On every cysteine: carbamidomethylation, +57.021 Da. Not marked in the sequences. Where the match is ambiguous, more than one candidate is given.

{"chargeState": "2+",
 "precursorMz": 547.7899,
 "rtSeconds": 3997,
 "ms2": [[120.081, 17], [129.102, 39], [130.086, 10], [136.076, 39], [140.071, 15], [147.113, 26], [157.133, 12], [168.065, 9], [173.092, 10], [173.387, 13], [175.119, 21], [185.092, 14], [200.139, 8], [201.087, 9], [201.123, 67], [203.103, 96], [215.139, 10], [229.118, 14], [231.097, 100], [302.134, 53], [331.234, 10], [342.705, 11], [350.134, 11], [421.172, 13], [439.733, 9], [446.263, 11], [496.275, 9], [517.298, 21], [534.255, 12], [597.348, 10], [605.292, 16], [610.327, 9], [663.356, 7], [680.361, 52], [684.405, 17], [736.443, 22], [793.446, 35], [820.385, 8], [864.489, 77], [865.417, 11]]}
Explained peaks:
129.10,y1-H2O
130.09,y1-NH3
136.08,immonium Y
147.11,y1
173.09,internal EA-CO
201.09,internal EA
203.10,a2
231.10,b2
302.13,b3
331.23,y3
350.13,internal YAD
421.17,internal YADA
446.26,y4
517.30,y5
680.36,y6
793.45,y7
864.49,y8
Proposed sequence: TEALYADAIK
Conf.: 0.99
Runners-up: none
Precursor error: -0.3 ppm
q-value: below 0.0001
Precursor neutral mass: 1093.565 Da

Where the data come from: The proteins underwent trypsin digestion. Run on Orbitrap Fusion, fragmented with HCD.